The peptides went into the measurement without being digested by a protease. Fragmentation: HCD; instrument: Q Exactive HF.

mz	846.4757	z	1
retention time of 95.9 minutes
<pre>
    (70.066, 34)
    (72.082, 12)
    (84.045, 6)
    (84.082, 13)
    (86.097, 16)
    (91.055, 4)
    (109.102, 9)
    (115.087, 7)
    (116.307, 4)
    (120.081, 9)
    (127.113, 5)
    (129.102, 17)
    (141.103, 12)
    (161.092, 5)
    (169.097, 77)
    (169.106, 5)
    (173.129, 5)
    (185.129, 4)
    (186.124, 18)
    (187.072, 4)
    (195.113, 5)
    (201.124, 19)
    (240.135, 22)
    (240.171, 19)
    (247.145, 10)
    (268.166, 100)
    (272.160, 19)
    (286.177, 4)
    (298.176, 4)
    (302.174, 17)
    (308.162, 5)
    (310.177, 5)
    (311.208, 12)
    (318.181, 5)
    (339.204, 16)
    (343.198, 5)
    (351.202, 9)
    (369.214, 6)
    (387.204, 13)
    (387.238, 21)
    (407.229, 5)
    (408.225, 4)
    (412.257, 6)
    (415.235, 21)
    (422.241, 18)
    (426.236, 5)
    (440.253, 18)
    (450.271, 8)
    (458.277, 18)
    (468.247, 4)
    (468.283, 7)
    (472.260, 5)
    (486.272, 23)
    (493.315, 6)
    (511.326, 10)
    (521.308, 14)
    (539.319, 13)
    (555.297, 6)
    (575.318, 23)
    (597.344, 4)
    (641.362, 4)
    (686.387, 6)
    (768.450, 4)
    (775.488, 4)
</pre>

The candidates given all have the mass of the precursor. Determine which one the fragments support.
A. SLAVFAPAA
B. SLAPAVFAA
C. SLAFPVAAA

It is B, SLAPAVFAA. Matched b and y ion counts: 5 for A, 10 for B and 5 for C.

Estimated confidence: 99%
Fragment assignments: {"y2": 161.092, "y3": 308.162, "y4": 407.229, "y6": 575.318, "b2": 201.124, "b3": 272.160, "b4": 369.214, "b5": 440.253, "b6": 539.319, "b7": 686.387, "b4-H2O": 351.202, "b5-H2O": 422.241, "b6-H2O": 521.308, "a2": 173.129, "a5": 412.257, "a6": 511.326, "APA internal": 240.135, "PAV internal": 268.166, "AVF internal": 318.181, "APAV internal": 339.204, "PAVF internal": 415.235, "PAVFA internal": 486.272, "imm. P": 70.066, "imm. V": 72.082, "imm. L/I": 86.097, "imm. F": 120.081}